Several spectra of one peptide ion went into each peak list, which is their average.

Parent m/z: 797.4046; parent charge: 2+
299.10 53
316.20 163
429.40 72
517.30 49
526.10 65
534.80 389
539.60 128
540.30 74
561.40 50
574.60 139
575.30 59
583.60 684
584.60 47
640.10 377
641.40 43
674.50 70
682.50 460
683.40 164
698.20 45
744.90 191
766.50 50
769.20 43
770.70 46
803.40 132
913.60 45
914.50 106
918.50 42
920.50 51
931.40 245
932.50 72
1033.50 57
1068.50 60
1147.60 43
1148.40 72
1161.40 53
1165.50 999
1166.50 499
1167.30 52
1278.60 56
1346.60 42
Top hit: WEIPHQEIQNATK (prob. 0.99)
Molecular formula: C71H108N20O22
Backbone bonds with an ion: 9 of 12
Protein: Uncharacterized protein YbjX (ybjX, P75829)
Organism: Escherichia coli
Annotation:
299.10 53 b2-NH3
316.20 163 b2
429.40 72 b3
517.30 49 none
526.10 65 b4
534.80 389 y9(2+)
539.60 128 none
540.30 74 none
561.40 50 y5
574.60 139 y10-H2O(2+)
575.30 59 none
583.60 684 y10(2+)
584.60 47 none
640.10 377 y11(2+)
641.40 43 none
674.50 70 y6
682.50 460 none
683.40 164 none
698.20 45 none
744.90 191 none
766.50 50 none
769.20 43 none
770.70 46 none
803.40 132 y7
913.60 45 y8-H2O
914.50 106 y8-NH3
918.50 42 none
920.50 51 b7
931.40 245 y8
932.50 72 y8 M+1
1033.50 57 b8
1068.50 60 y9
1147.60 43 y10-H2O
1148.40 72 y10-NH3
1161.40 53 b9
1165.50 999 y10
1166.50 499 y10 M+1
1167.30 52 none
1278.60 56 y11
1346.60 42 b11

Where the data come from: The biological material was derived from Escherichia coli. Fragmented using CID. The fragment scans are low resolution (about ±0.5 m/z).